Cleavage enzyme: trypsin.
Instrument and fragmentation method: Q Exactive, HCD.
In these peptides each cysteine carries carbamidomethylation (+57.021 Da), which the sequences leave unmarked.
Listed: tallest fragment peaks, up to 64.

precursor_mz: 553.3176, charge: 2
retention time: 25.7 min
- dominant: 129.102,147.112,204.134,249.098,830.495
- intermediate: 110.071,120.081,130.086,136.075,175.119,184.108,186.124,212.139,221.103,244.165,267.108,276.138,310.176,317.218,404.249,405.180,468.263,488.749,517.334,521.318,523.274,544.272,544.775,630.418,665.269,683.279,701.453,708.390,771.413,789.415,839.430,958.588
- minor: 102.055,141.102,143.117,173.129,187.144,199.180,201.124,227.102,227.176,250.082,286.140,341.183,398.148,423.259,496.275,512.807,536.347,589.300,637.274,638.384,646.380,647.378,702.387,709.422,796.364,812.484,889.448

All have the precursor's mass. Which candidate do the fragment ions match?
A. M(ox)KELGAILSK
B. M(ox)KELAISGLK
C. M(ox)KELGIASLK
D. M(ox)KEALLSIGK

D
The number of matched b and y ions is 6 for A, 12 for B, 6 for C and 14 for D.

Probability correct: 99%
Explained peaks:
immonium E: 102.055
y1-H2O: 129.102
y1-NH3: 130.086
y1: 147.112
y2-H2O: 186.124
y2: 204.134
b2-CH4SO: 212.139
b2: 276.138
y3: 317.218
b3-CH4SO: 341.183
y4: 404.249
b3: 405.180
y5: 517.334
precursor-CH4SO^2: 521.318
b5: 589.300
y6: 630.418
b6-CH4SO: 638.384
y7: 701.453
b6: 702.387
b7-H2O: 771.413
b7: 789.415
y8-H2O: 812.484
y8: 830.495
y9: 958.588